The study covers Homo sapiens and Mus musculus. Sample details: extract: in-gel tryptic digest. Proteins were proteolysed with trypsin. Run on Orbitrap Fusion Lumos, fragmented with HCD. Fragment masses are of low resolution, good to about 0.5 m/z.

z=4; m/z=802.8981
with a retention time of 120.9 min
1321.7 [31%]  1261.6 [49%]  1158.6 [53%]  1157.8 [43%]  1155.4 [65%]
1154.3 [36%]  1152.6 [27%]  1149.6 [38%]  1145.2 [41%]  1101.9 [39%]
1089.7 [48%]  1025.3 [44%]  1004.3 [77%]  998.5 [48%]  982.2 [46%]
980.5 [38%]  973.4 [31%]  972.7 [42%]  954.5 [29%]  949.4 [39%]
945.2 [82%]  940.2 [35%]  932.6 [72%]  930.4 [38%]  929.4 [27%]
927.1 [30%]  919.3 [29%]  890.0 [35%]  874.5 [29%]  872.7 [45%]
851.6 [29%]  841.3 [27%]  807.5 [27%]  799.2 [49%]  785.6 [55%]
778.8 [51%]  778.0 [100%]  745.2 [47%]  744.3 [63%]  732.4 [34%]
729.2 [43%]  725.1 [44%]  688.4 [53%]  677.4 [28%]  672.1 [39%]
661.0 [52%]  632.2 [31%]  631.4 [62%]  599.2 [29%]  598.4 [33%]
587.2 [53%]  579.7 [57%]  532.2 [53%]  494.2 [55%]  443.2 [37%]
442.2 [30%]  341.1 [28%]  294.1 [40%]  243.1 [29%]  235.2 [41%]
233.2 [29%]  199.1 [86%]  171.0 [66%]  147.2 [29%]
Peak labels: 147.2 y1, 171.0 a2, 199.1 b2, 294.1 y2, 442.2 b5, 494.2 y4, 631.4 y5, 632.2 y5 isotope, 688.4 b7, 744.3 y6, 841.3 y22+++, 874.5 a9 or y23+++, 932.6 y16++, 945.2 b18++, 954.5 y8-H2O, 972.7 y8, 1004.3 y27+++, 1025.3 y18++, 1089.7 y19++, 1154.3 y20++, 1157.8 y10, 1261.6 y22++
First choice: TPAGN(deam)FVTLEEGKGDLEEYGQDLLHTVFK
Reliability: 0.90
Mods: deamidation on N5 | Precursor error: +0.7 ppm | Source protein: Nicotinamide phosphoribosyltransferase (NAMPT, P43490) | Protein's organism: Homo sapiens | Measured neutral mass: 3207.563 Da | Order taken from the database: T1-P2, A3-N5, F6-V7, T8-L9, G12-K13, G14-E18, G20-Q21, D22-L23, T26-V27